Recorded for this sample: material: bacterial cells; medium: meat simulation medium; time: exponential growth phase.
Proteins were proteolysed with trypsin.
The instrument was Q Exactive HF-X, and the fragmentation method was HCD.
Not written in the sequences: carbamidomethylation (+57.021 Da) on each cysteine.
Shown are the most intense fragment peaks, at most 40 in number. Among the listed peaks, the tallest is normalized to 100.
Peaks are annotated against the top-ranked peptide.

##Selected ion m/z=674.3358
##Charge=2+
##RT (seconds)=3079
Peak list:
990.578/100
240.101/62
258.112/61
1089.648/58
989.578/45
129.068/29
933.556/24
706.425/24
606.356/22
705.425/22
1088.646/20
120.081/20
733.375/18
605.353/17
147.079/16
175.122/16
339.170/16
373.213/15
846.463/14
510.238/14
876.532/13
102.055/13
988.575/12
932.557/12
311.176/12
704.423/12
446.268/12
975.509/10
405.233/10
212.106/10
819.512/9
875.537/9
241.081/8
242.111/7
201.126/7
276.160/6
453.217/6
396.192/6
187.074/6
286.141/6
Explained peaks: y1 +R 175.122, y7 733.375, y8 +L 846.463, y9 +E 975.509, immonium E 102.055
Peptide candidates:
#1 GPSMELGEMALGR - 85%
Modifications: none
Formula: C55H94N16O19S2
Theoretical neutral mass: 1346.6323 Da
Bond coverage: 4 of 12
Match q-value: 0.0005
Protein match: DNA-directed RNA polymerase subunit beta (rpoB, A0A1D2JV75)
Protein positions: 743-755
Protein's organism: Brochothrix thermosphacta
Neutral mass: 1346.657 Da